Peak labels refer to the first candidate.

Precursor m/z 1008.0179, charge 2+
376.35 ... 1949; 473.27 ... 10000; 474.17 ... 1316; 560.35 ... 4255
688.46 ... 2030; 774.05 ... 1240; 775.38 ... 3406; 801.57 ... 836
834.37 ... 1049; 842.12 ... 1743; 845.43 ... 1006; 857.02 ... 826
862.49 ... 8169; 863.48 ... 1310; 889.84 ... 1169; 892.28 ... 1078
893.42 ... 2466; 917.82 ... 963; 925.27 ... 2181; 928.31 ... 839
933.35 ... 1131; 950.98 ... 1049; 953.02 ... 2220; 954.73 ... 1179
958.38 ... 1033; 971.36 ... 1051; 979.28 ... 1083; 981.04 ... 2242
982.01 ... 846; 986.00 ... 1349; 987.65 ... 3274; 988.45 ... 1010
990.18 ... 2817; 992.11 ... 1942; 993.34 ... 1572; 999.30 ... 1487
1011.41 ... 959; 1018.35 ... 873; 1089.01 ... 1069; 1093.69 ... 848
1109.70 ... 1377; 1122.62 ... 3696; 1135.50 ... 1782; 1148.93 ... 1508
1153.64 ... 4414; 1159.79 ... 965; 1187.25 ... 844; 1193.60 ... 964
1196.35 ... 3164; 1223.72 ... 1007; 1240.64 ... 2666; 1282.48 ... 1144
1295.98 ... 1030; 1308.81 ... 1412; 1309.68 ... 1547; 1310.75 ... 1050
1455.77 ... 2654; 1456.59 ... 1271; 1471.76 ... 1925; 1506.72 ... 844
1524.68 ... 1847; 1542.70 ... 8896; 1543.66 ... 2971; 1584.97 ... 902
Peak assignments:
- y1 +K(tmt), 376.35
- y2 +P, 473.27
- y3 +S, 560.35
- y4 +Q, 688.46
- y5 +S, 775.38
- y6 +S, 862.49
- y8 +LF, 1122.62
- y9 +A, 1193.60
- y10 +D, 1308.81
- y11 +Y, 1471.76
- y12 +L, 1584.97
- b9, 893.42
- b11 +LF, 1153.64
- b12 +S, 1240.64
- b14 +SQ, 1455.77
- b15 +S, 1542.70
- y6-NH3, 845.43
- b11-H2O, 1135.50
- b13-H2O, 1309.68
- b15-H2O, 1524.68
- p-H2O 2+, 999.30
- y2 M+1, 474.17
- y6 M+1, 863.48
- b13-H2O M+1, 1310.75
- b14 M+1, 1456.59
- b15 M+1, 1543.66
Top candidate: SGQSALYDALFSSQSPK(tmt)
Estimated confidence: 0.99
PTMs: a TMT 6/10/11-plex tag on K17
Theoretical neutral mass: 2014.0210 Da
Matched intensity: 59%
Bond coverage: 11 of 16
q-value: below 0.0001
Residues the ladder does not order: S1-A5, L10-F11

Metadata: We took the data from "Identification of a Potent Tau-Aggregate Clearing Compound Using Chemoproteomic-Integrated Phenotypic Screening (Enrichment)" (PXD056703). Origin (species): Homo sapiens. The sample: strain: SH-SY5Y; material: cell lysate; extract: streptavidin enrichment of probe-labelled proteins. Peptides were generated by digestion with trypsin. Note that the data were acquired on Orbitrap Fusion Lumos with CID fragmentation. Fragment masses are of low resolution, good to about 0.5 m/z.